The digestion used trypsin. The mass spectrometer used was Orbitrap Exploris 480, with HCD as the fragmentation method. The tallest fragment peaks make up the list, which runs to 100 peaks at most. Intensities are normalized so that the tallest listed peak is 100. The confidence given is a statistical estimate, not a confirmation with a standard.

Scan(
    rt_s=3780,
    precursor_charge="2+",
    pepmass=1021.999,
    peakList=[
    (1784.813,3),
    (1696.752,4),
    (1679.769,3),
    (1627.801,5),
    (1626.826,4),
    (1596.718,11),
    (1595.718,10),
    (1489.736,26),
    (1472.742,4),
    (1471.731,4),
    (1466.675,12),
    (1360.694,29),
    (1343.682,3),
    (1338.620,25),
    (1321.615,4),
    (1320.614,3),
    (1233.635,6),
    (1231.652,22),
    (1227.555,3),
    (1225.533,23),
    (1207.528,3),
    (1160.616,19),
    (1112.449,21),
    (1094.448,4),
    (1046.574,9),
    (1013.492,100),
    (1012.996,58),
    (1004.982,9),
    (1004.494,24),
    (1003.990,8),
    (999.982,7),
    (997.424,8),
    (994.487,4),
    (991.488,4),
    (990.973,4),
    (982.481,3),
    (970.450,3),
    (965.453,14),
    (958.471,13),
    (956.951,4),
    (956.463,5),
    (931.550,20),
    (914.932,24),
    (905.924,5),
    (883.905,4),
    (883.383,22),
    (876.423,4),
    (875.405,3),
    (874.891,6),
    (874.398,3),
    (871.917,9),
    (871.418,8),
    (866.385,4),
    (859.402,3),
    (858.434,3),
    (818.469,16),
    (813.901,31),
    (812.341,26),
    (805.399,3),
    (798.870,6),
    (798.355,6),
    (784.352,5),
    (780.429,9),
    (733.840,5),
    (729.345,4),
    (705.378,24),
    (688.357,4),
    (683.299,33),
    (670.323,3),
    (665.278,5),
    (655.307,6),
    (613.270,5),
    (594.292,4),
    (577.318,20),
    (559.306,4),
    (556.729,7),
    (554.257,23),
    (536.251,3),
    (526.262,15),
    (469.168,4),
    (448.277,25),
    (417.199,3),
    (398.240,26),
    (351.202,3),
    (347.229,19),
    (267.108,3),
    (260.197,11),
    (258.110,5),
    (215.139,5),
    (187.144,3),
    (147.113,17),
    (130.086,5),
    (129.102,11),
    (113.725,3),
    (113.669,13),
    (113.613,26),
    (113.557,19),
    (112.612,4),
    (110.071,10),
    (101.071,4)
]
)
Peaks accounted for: 147.113 (y1), 260.197 (y2), 347.229 (y3), 448.277 (y4), 577.318 (y5), 705.378 (y6), 818.469 (y7), 931.550 (y8), 1046.574 (y9), 1160.616 (y10), 1231.652 (y11), 1360.694 (y12), 1489.736 (y13), 813.901 (y14^2), 871.418 (y15^2), 914.932 (y16^2), 965.453 (y17^2), 215.139 (b2), 417.199 (b4), 554.257 (b5), 683.299 (b6), 812.341 (b7), 883.383 (b8), 997.424 (b9), 1112.449 (b10), 556.729 (b10^2), 1225.533 (b11), 613.270 (b11^2), 1338.620 (b12), 1466.675 (b13), 733.840 (b13^2), 1595.718 (b14), 798.355 (b14^2), 1696.752 (b15), 129.102 (y1-H2O), 130.086 (y1-NH3), 559.306 (y5-H2O), 688.357 (y6-NH3), 1471.731 (y13-H2O), 905.924 (y16-H2O^2), 536.251 (b5-H2O), 1094.448 (b10-H2O), 1207.528 (b11-H2O), 1320.614 (b12-H2O), 187.144 (a2), 526.262 (a5), 655.307 (a6), 784.352 (a7), 1012.996 (parent-H2O^2), 1013.492 (parent-NH3^2), 258.110 (int. QE), 267.108 (int. HE), 469.168 (int. SDHE), 101.071 (imm Q), 110.071 (imm H), 871.917 (y15^2 M+1), 1321.615 (b12-H2O M+1), 1472.742 (y13-H2O M+1), 1596.718 (b14 M+1)
Suggested sequence: LTSDHEEANDLLQETSLK
Est. probability: 0.99
Formula: C85H139N23O35
Calculated mass: 2041.9804 Da
Backbone bonds with an ion: 17 of 17